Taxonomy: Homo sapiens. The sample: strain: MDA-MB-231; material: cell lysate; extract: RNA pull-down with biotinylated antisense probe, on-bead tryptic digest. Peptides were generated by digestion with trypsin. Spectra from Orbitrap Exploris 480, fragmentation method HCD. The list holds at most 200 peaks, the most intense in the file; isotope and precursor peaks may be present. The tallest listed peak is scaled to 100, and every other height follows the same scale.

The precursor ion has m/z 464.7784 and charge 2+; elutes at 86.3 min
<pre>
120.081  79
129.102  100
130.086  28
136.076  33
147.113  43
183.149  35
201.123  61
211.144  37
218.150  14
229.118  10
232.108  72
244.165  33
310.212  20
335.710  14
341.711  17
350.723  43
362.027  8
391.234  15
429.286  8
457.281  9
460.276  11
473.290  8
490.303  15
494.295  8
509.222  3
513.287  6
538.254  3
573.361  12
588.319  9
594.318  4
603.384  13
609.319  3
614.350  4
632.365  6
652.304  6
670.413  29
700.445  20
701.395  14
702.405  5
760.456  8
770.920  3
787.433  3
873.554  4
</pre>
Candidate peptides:
#1 EVPLVFPK (99%)
Modified residues: none | Molecular formula: C46H73N9O11 | Monoisotopic mass: 927.5430 Da | Error: -0.8 ppm | Explained intensity: 64% | Bonds covered: 6 of 7 | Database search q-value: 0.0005 | From protein: Acyl-coenzyme A thioesterase 9, mitochondrial (ACOT9, Q9Y305) | Stretches of unproven order: E1-V2
Peak identities:
* 120.081 = immonium F
* 129.102 = y(1)-18
* 130.086 = y(1)-17
* 147.113 = y(1)
* 183.149 = int PL-28
* 201.123 = a(2)
* 211.144 = int PL
* 229.118 = b(2)
* 244.165 = y(2)
* 310.212 = int VPL
* 350.723 = y(6)^2+
* 391.234 = y(3)
* 457.281 = int PLVF
* 490.303 = y(4)
* 603.384 = y(5)
* 700.445 = y(6)